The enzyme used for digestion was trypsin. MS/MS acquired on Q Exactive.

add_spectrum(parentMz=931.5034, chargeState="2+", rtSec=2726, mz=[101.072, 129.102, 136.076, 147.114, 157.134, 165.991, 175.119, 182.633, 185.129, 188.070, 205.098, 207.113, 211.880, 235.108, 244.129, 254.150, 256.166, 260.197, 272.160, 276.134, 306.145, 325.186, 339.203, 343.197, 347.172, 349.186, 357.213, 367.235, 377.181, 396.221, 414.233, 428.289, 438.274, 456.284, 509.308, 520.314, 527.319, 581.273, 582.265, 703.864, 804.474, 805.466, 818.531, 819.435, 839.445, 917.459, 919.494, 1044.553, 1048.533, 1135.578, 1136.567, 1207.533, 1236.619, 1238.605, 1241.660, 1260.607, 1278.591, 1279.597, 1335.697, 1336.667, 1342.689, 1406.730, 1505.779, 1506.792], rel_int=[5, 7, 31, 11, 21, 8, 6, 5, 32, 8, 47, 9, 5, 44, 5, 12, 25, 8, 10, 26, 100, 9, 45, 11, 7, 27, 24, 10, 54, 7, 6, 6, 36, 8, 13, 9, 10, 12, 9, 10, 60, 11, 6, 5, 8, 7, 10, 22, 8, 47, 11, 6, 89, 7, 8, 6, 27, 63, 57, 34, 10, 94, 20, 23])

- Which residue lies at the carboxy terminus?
  That is lysine (K).

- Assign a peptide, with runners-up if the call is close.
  {"ALATVAVTSEDQRPYIK": "99%"}

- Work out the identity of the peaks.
  y12 = 1406.730 | y10 = 1236.619 | y6 = 804.474 | y11 = 1335.697 | y9 = 1135.578 | b4-H2O = 339.203 | b5-H2O = 438.274 | b2 = 185.129 | imm. Y = 136.076 | b3 = 256.166 | b4 = 357.213 | y13 iso1 = 1506.792 | a2 = 157.134 | y13 = 1505.779 | b6-H2O = 509.308 | int(ATV-H2O) = 254.150 | int(ATVA) = 343.197 | y1 = 147.114 | b13 = 1342.689 | y7 = 919.494 | int(ATV) = 272.160 | b6 = 527.319 | y12^2 = 703.864 | y4 = 520.314 | y8 = 1048.533 | y15^2 = 839.445 | y2 = 260.197 | b5 = 456.284 | y1-H2O = 129.102 | a5 = 428.289 | imm. Q = 101.072

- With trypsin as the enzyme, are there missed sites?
  The peptide contains none.

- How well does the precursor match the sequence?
  That is an error of -1.2 ppm, since the calculated m/z is 931.5045.

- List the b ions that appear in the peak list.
  b2, b3, b4, b5, b6 and b13.

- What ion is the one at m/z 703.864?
  m/z 703.864 represents y12^2, namely the last 12 residues (AVTSEDQRPYIK), charge 2+.